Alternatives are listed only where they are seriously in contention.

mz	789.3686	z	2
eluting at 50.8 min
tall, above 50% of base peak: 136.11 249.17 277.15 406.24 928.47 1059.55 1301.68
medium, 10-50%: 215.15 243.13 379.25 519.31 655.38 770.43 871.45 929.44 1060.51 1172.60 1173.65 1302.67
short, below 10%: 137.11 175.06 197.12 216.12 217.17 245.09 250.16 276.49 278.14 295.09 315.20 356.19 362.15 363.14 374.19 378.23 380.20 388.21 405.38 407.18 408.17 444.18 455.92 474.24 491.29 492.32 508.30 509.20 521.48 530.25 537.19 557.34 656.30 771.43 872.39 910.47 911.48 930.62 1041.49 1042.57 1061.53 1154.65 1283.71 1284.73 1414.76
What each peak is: y(1) = 175.06, a(2) = 249.17, b(2) = 277.15, y(3)-NH3 = 362.15, a(3) = 378.23, y(3) = 379.25, y(3) isotope = 380.20, b(3)-H2O = 388.21, b(3) = 406.24, b(3) isotope = 407.18, a(4) or y(4)-NH3 = 491.29, y(4) = 508.30, y(4) isotope = 509.20, b(4) = 519.31, y(9) 2+ = 530.25, y(5) = 655.38, y(5) isotope = 656.30, y(6) = 770.43, y(6) isotope = 771.43, y(7) = 871.45, y(7) isotope = 872.39, y(8)-H2O = 910.47, y(8) = 928.47, y(8) isotope = 929.44, y(9)-H2O = 1041.49, y(9) = 1059.55, y(9) isotope = 1060.51, y(10)-H2O = 1154.65, y(10) = 1172.60, y(10) isotope = 1173.65, y(11)-H2O = 1283.71, y(11)-H2O isotope = 1284.73, y(11) = 1301.68, y(11) isotope = 1302.67, y(12) = 1414.76
Leading candidate: YLEIMGTDFEGFR, 0.99
PTMs: none; Cleavages seen: 11 of 12; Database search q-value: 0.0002; Protein: Trigger factor (tig, B8I8F4); Taxon: Ruminiclostridium cellulolyticum; Neutral mass: 1576.723 Da; Residues the ladder does not order: G11-F12

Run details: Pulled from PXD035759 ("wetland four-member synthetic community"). The sample: organism: Ruminiclostridium cellulolyticum + Desulfovibrio vulgaris + Methanospirillum hungatei + Methanosaeta concilii; strain: H10 + Hildenborough + JF-1 + GP6; material: cells (quad-culture cell pellet); medium: modified VM medium with 10 g/L cellulose. Cleaved with trypsin. Recorded with HCD fragmentation (instrument: LTQ Orbitrap Elite). Fragment masses are of low resolution, good to about 0.5 m/z.